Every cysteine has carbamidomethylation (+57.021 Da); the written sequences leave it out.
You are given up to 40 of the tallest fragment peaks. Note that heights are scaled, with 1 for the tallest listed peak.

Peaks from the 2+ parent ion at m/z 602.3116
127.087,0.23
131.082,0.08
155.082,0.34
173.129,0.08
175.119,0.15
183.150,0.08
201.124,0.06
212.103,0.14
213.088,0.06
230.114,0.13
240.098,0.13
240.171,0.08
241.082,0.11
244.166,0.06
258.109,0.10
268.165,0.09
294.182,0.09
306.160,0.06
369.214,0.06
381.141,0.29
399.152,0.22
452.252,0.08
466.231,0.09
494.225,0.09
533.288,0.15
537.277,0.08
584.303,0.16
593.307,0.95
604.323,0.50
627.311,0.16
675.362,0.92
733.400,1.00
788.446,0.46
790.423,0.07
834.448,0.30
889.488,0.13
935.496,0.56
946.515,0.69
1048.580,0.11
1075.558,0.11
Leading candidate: QEGTLAANLMR
P(correct): 0.99
Other candidates: none in contention
Modified residues: none
Molecular formula: C49H86N16O17S
Calculated mass: 1202.6078 Da
Residues the ladder does not order: N8-L9
Labelled peaks: {"593.307": "precursor-H2O++", "675.362": "y(6)", "946.515": "y(9)", "604.323": "y(5)", "788.446": "y(7)", "399.152": "b(4)-NH3", "533.288": "y(4)", "175.119": "y(1)", "889.488": "y(8)", "240.098": "b(2)-H2O", "230.114": "a(2)", "241.082": "b(2)-NH3", "1075.558": "y(10)", "258.109": "b(2)", "306.160": "y(2)"}
Apparently also in the isolation window: GPITTPVGTGFR (2+), giving b(2) 155.082, b(3) 268.165, b(4) 369.214, y(5) 537.277, y(7) 733.400, y(8) 834.448, y(9) 935.496, y(10) 1048.580

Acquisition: The sample under study is from Moorella thermoacetica ATCC 39073. The proteins had been digested by trypsin. Measured on Orbitrap Fusion Lumos (HCD).